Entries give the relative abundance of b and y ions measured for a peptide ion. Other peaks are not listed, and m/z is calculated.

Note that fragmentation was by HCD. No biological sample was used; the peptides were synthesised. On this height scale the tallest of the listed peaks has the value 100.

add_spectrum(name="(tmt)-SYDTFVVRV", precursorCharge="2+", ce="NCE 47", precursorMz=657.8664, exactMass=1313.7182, mass=[118.09,274.19,317.20,373.26,472.32,480.27,595.29,619.39,696.34,720.44,835.47,843.41,942.48,998.53], height=[1,29,34,14,4,15,100,4,72,21,2,36,7,2], ion=["y1+","y2+","b1+","y3+","y4+","b2+","b3+","y5+","b4+","y6+","y7+","b5+","b6+","y8+"])

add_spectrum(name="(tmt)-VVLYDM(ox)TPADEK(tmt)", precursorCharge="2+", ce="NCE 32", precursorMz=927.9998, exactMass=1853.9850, mass=[329.24,376.28,428.31,505.32,541.39,620.35,691.38,704.45,788.44,819.48,889.48,966.52,1036.52,1067.56,1151.55,1314.61,1350.68], height=[98,41,96,100,74,11,2,26,70,52,15,7,9,7,4,4,2], ion=["b1+","y1+","b2+","y2+","b3+","y3+","y4+","b4+","y5+","b5+","y6+","b6+","y7+","b7+","y8+","y9+","b10+"])

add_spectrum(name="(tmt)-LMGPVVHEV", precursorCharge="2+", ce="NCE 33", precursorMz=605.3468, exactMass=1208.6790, mass=[247.13,343.25,384.19,474.29,482.29,483.26,531.32,546.81,628.37,727.44,736.40,826.51,867.44,963.56], height=[2,9,54,8,70,6,14,67,2,57,1,100,1,3], ion=["y2+","b1+","y3+","b2+","b7++","y4+","b3+","b8++","b4+","b5+","y7+","b6+","y8+","b7+"])